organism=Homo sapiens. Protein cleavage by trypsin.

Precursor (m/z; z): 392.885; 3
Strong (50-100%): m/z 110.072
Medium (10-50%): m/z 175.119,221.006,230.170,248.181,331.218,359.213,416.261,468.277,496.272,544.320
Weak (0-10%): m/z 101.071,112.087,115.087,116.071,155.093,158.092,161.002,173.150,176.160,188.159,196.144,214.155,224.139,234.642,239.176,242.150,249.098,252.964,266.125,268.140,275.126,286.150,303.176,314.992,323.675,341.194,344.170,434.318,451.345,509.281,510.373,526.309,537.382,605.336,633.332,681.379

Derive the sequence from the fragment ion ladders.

The precursor ion (m/z 392.885, charge 3+) has a neutral mass of 1175.633 Da.

y series, read from the C-terminus, beginning at water plus a proton (19.018):
y1 175.119: +156.101 = R
y2 303.176: +128.057 = Q
y3 416.261: +113.085 = L/I
y4 544.320: +128.059 = Q
y5 681.379: +137.059 = H
From the end of the y ladder to the whole peptide (MH+): 495.26 = a gap (could be E + H, after taking off the terminal +229.16, in either order)

The b series goes from the N-terminus, and its starting value is a proton (1.007):
b1 359.213: +358.206 = E with the terminal +229.16
b2 496.272: +137.059 = H
b3 633.332: +137.060 = H

Spectrum assigned to (+229.16)-EHHQLQR (calc. 1175.636 Da). The steps do not tell L from I, so the letters chosen there are not shown by the ladders.

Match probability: 99%
Labelled peaks: 101.07 is imm. Q | 110.07 is imm. H | 112.09 is imm. R-NH3 | 158.09 is y1-NH3 | 175.12 is y1 | 214.16 is int. QL-CO | 230.17 is intact tag | 242.15 is int. QL | 266.13 is int. HQ | 275.13 is int. HH | 286.15 is y2-NH3 | 303.18 is y2 | 331.22 is a1 | 341.19 is y5²⁺ | 359.21 is b1 | 416.26 is y3 | 468.28 is a2 | 496.27 is b2 | 526.31 is y4-H2O | 544.32 is y4 | 605.34 is a3 | 633.33 is b3 | 681.38 is y5